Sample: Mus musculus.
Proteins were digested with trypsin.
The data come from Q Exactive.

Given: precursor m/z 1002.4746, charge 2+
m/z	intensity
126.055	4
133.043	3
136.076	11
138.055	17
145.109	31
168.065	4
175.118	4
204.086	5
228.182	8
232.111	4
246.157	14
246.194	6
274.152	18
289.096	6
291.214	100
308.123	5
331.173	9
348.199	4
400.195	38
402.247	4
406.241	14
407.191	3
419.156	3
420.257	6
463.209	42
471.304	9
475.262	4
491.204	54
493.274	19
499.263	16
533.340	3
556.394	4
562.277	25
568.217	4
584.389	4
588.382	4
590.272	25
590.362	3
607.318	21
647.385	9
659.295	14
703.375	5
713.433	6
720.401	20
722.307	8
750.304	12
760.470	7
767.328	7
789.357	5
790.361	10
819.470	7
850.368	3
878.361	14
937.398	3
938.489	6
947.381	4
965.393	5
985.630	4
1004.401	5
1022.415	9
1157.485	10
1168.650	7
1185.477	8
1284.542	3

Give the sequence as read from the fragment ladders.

The 2+ precursor ion, m/z 1002.4746, has neutral mass 2002.935 Da.

We read the y series from the C-terminus, starting from water plus a proton (19.018):
y1 291.214: +272.196 = K(+144.10)
y2 406.241: +115.027 = D
y3 493.274: +87.033 = S
y4 607.318: +114.044 = N
y5 720.401: +113.083 = L/I
y6 819.470: +99.069 = V
Mass difference, last y ion to MH+: 1184.47 = an unread stretch

Reading from the N-terminal end, the b series starts at a proton (1.007):
b1 274.152: +273.145 = E with the terminal +144.10
b2 331.173: +57.021 = G
b3 491.204: +160.031 = C(+57.02)
b4 590.272: +99.068 = V
b5 750.304: +160.032 = C(+57.02)
b6 878.361: +128.057 = Q
b7 965.393: +87.032 = S
b8 1022.415: +57.022 = G
b9 1185.477: +163.062 = Y
b10 1284.542: +99.065 = V

So the match is (+144.10)-EGC(+57.02)VC(+57.02)QSGYVLNSDK(+144.10), and its mass works out to 2002.933 Da. The ladders do not distinguish L from I.

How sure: very strong
Fragment annotation:
| m/z | ion |
|---|---|
| 133.043 | imm(C(cam)) |
| 136.076 | imm(Y) |
| 145.109 | intact tag |
| 246.157 | a1+ |
| 274.152 | b1+ |
| 289.096 | int. C(+57.02)Q |
| 291.214 | y1+ |
| 308.123 | int. SGY |
| 331.173 | b2+ |
| 406.241 | y2+ |
| 407.191 | int. SGYV |
| 463.209 | a3+ |
| 475.262 | y3-H2O+ |
| 491.204 | b3+ |
| 493.274 | y3+ |
| 562.277 | a4+ |
| 590.272 | b4+ |
| 607.318 | y4+ |
| 703.375 | y5-NH3+ |
| 720.401 | y5+ |
| 722.307 | a5+ |
| 750.304 | b5+ |
| 819.470 | y6+ |
| 850.368 | a6+ |
| 878.361 | b6+ |
| 937.398 | a7+ |
| 947.381 | b7-H2O+ |
| 965.393 | b7+ |
| 1004.401 | b8-H2O+ |
| 1022.415 | b8+ |
| 1157.485 | a9+ |
| 1185.477 | b9+ |
| 1284.542 | b10+ |